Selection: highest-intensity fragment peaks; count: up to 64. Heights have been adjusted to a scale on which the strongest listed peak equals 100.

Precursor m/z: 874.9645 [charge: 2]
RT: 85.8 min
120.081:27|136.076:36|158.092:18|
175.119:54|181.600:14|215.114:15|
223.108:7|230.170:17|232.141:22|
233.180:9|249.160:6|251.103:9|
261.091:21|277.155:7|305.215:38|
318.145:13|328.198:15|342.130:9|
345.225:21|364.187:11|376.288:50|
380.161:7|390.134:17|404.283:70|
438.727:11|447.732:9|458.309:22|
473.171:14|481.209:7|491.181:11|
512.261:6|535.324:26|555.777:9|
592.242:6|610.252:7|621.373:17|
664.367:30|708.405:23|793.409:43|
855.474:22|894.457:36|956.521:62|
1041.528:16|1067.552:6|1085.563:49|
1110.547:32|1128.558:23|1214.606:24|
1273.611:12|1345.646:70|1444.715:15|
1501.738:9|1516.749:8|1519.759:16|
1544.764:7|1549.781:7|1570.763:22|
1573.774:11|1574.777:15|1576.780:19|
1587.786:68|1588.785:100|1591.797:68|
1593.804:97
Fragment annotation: 175.119 [y1 +R], 232.141 [y2 +G], 345.225 [y3 +L], 458.309 [y4 +L], 621.373 [y5 +Y], 708.405 [y6 +S], 855.474 [y7 +F], 956.521 [y8 +T], 1085.563 [y9 +E], 1214.606 [y10 +E], 1345.646 [y11 +M], 404.283 [b1 +[TMTpro]-V], 535.324 [b2 +M], 664.367 [b3 +E], 793.409 [b4 +E], 894.457 [b5 +T], 1041.528 [b6 +F], 1128.558 [b7 +S], 158.092 [y1-NH3], 215.114 [y2-NH3], 328.198 [y3-NH3], 1067.552 [y9-H2O], 1110.547 [b7-H2O], 1273.611 [b8-H2O], 376.288 [a1], 223.108 [SY-CO internal], 249.160 [YL-CO internal], 251.103 [SY internal], 261.091 [ME internal], 277.155 [YL internal], 364.187 [SYL internal], 390.134 [MEE internal], 491.181 [MEET internal], 120.081 [imm(F)], 136.076 [imm(Y)], 305.215 [whole tag]
Shortlist:
#1 [TMTpro]-VMEETFSYLLGR (99%)
Chemical formula: C73[13C]7H126N16[15N]2O23S | Intensity explained: 62% | Cleavages seen: 11 of 11 | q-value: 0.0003 | Source protein: Arginase-1 (Arg1, Q61176) | Protein's organism: Mus musculus

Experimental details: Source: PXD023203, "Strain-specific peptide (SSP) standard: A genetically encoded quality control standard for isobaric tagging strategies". This sample is of Mus musculus origin. Sample conditions: material: liver; mixed channels: liver from 8 mouse strains (129S1/SvImJ, A/J, C57BL/6J, CAST/EiJ, NOD/ShiLtJ, NZO/HlLtJ, PWK/PhJ, WSB/EiJ). The protease here was trypsin. Measured on Orbitrap Eclipse (HCD).